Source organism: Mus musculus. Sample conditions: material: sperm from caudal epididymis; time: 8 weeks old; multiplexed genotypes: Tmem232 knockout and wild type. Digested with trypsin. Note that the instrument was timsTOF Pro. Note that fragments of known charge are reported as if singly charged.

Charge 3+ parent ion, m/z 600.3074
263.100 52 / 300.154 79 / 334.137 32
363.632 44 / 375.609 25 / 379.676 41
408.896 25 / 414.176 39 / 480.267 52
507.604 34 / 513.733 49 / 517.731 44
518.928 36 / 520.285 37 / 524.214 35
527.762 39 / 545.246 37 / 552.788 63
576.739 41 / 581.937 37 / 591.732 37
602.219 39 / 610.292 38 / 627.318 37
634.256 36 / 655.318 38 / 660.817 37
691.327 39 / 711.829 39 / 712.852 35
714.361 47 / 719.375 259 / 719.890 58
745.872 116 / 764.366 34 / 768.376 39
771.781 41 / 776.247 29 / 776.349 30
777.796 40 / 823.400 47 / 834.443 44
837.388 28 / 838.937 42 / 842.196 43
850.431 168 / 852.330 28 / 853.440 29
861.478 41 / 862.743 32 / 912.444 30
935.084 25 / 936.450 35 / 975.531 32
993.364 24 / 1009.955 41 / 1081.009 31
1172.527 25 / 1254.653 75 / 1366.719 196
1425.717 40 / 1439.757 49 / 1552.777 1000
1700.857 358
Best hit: VFDAIMNFRKEETAK
Posterior probability: 90%
Not ruled out: none
Modified residues: none
Chemical formula: C80H127N21O24S
Precursor mass error: -4.4 ppm
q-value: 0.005
Source protein: Elongation factor 2 (Eef2, P58252)
Protein's organism: Mus musculus
Stretches of unproven order: M6-F8, R9-K15
Fragment assignments: 263.100 = internal FD; 300.154 = internal DAI; 334.137 = internal FDA; 552.788 = y9-H2O++; 627.318 = y10++; 719.375 = y12++; 768.376 = y13-NH3++; 850.431 = y14++; 861.478 = y7; 1366.719 = y11; 1552.777 = y13